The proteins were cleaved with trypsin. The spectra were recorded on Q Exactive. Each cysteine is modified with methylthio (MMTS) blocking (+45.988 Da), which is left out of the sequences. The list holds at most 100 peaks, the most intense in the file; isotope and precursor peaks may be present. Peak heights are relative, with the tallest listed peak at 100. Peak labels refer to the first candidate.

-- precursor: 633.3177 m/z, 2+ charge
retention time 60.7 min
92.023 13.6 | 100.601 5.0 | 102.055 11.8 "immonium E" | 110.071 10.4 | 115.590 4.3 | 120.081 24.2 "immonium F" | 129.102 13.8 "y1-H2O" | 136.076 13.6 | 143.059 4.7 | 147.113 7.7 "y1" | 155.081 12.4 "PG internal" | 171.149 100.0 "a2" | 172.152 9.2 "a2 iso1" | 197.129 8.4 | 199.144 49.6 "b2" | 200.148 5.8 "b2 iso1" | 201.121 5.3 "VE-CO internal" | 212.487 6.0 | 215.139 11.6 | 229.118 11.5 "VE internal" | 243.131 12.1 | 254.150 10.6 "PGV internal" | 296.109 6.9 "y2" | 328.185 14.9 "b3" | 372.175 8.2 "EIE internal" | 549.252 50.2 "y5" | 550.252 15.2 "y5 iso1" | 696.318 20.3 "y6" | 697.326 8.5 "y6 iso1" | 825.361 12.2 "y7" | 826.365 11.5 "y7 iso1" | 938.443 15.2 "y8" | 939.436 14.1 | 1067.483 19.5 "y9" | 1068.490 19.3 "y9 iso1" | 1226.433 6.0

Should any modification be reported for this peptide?
The answer is no.

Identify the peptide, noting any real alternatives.
VVEIEFPGVCK - secure

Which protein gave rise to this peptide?
Wiskott-Aldrich syndrome protein family member 2 (LOC103507255, A0A3Q0INT8), residues 196 to 206.

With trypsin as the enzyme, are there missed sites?
There are none.

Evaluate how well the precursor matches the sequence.
Using the theoretical m/z of 633.3171, one obtains an error of +1.0 ppm.

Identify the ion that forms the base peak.
The ion a2 accounts for m/z 171.149: the first 2 residues (VV), charge 1+, minus CO.